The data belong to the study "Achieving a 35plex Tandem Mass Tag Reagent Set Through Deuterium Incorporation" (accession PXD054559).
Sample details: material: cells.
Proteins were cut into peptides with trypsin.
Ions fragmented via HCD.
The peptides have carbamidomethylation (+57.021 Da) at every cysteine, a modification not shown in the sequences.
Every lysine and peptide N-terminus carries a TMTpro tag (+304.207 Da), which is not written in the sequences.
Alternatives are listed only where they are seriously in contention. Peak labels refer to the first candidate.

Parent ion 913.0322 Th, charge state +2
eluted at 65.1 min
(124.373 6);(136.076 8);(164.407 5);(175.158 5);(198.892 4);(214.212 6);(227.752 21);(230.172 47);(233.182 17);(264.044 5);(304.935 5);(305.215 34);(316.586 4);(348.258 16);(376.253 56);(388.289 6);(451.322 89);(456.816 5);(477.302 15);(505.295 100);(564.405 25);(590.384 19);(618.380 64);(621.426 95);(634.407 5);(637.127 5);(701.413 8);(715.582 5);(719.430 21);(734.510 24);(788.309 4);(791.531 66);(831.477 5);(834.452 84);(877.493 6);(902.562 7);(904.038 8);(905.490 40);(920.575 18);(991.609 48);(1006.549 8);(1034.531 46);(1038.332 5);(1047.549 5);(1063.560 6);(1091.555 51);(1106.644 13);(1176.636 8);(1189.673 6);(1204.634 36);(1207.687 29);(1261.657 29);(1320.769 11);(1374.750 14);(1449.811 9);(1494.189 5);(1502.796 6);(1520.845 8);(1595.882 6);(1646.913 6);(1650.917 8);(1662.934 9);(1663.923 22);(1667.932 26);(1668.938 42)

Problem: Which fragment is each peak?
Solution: [(305.215, "whole tag"), (348.258, "a1"), (376.253, "b1"), (451.322, "y1"), (477.302, "a2"), (505.295, "b2"), (564.405, "y2"), (590.384, "a3"), (618.380, "b3"), (621.426, "y3"), (701.413, "b4-H2O"), (719.430, "b4"), (734.510, "y4"), (791.531, "y5"), (834.452, "b5"), (877.493, "a6"), (902.562, "y6-H2O"), (905.490, "b6"), (920.575, "y6"), (991.609, "y7"), (1034.531, "b7"), (1063.560, "a8"), (1091.555, "b8"), (1106.644, "y8"), (1176.636, "a9"), (1189.673, "y9-H2O"), (1204.634, "b9"), (1207.687, "y9"), (1261.657, "b10"), (1320.769, "y10"), (1374.750, "b11"), (1449.811, "y11")]

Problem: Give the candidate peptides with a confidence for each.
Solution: {"AEITDAEGLGLK": "very high"}